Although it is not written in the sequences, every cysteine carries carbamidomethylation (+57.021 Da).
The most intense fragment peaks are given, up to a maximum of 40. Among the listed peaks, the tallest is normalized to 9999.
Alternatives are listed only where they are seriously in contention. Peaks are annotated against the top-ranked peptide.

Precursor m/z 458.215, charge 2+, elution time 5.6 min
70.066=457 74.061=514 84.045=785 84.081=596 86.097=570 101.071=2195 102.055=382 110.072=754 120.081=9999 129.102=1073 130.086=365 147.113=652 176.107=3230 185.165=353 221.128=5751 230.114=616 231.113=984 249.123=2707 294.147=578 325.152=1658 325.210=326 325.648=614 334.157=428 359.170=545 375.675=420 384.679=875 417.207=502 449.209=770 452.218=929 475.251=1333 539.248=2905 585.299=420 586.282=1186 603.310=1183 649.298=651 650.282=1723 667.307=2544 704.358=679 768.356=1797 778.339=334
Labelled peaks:
y_1 147.11
y_2 294.15
y_4 452.22
y_5 539.25
y_6 667.31
y_6^2 334.16
y_7 768.36
y_7^2 384.68
b_2 249.12
y_1-H2O 129.10
y_1-NH3 130.09
y_5-CH4SO 475.25
y_6-CH4SO 603.31
y_6-H2O 649.30
y_6-NH3 650.28
y_6-H2O^2 325.15
y_6-NH3^2 325.65
y_7-CH4SO 704.36
y_7-H2O^2 375.68
b_2-H2O 231.11
b_3-H2O 359.17
a_2 221.13
p-H2O^2 449.21
int. TQ 230.11
immonium T 74.06
immonium Q-NH3 84.05
immonium K-NH3 84.08
immonium Q 101.07
immonium F 120.08
Top hit: FTQSGTM[Oxidation]K (very high, 99%)
Formula: C38H62N10O14S; Monoisotopic mass: 914.4168 Da; Share of listed intensity explained: 84%; Cleavages seen: 6 of 7; Residues the ladder does not order: G5-T6

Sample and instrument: The sample under study is from Homo sapiens. Conditions of this sample: strain: U2OS; treatment: hydroxyurea; time: 2 h; extract: His10-SUMO-2 conjugate purification (denaturing). Digested with trypsin. The peptide ions were fragmented by HCD.